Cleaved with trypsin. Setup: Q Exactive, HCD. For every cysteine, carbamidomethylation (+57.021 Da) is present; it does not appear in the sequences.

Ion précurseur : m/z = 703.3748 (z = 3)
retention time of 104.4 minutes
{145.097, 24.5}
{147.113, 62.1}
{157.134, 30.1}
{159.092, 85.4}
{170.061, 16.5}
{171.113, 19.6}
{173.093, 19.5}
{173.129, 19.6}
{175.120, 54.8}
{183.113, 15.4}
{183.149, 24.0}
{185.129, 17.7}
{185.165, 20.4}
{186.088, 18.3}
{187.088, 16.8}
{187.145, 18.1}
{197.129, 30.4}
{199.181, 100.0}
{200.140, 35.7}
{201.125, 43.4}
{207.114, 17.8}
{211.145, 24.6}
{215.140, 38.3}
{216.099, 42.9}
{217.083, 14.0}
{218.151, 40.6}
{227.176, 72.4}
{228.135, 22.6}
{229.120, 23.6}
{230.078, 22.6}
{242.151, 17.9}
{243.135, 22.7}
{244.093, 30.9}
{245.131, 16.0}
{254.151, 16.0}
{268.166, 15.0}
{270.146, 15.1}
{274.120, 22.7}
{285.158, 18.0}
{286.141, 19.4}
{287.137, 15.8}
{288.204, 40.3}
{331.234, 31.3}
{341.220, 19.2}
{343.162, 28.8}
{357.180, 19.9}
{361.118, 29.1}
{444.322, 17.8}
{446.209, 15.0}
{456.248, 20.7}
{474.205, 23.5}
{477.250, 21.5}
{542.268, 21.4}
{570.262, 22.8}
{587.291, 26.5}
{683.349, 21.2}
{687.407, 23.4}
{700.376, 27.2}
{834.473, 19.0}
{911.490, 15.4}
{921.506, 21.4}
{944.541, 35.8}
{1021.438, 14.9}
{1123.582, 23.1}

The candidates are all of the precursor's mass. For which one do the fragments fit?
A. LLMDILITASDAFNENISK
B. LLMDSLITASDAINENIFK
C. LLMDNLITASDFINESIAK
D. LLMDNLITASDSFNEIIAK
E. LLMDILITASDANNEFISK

LLMDNLITASDSFNEIIAK, listed as D. The b and y ions that match come to 2 for A, 2 for B, 8 for C, 11 for D and 2 for E.

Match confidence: 99%
Fragment annotation: y1 +K 147.113; y2 +A 218.151; y3 +I 331.234; y4 +I 444.322; y6 +NE 687.407; y7 +F 834.473; y8 +S 921.506; y10 +SD 1123.582; b2 +LL 227.176; b5 +MDN 587.291; b6 +L 700.376; y2-18 200.140; y2-17 201.125; b5-17 570.262; b6-17 683.349; a2 199.181; int(NLI) 341.220; int(DNL) 343.162; int(NEI) 357.180; int(MDN) 361.118; int(DNLI) 456.248; int(LMDN) 474.205